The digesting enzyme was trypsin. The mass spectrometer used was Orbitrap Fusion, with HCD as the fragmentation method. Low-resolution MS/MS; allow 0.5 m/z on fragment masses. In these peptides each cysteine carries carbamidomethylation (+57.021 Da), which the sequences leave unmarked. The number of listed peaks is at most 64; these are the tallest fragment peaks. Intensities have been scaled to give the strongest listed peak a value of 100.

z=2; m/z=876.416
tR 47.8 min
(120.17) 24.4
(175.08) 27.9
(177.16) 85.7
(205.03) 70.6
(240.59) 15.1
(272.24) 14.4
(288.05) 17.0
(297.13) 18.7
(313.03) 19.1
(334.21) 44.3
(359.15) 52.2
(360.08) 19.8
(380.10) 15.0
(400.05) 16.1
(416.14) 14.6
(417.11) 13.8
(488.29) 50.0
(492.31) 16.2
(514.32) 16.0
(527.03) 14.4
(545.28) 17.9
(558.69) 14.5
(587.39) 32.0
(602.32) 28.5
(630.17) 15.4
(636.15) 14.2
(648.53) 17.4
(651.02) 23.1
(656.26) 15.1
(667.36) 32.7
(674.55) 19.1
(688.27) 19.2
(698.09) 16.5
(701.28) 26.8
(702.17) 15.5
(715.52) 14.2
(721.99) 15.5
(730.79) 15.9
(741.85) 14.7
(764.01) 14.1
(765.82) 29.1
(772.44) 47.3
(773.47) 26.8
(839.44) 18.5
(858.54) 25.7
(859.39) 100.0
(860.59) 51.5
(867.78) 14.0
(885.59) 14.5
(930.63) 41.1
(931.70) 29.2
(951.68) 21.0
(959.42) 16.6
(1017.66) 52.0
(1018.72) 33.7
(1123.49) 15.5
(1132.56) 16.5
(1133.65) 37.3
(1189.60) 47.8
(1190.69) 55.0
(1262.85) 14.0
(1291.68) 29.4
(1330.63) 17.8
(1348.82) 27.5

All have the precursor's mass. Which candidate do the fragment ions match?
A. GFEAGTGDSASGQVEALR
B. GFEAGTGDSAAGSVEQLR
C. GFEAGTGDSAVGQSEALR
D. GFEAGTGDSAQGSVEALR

A
In terms of matched b and y ions, the counts are 15 for A, 12 for B, 12 for C and 13 for D.

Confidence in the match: 99%
Annotation:
120.17  Imm-F
175.08  y1
177.16  a2
205.03  b2
288.05  y2
334.21  b3
359.15  y3
488.29  y4
545.28  b6-H2O
587.39  y5
602.32  b7-H2O
674.55  y14++
715.52  y6
772.44  y7
773.47  y7 M+1
859.39  y8
860.59  y8 M+1
930.63  y9
931.70  y9 M+1
1017.66  y10
1018.72  y10 M+1
1132.56  y11
1189.60  y12
1330.63  y14-NH3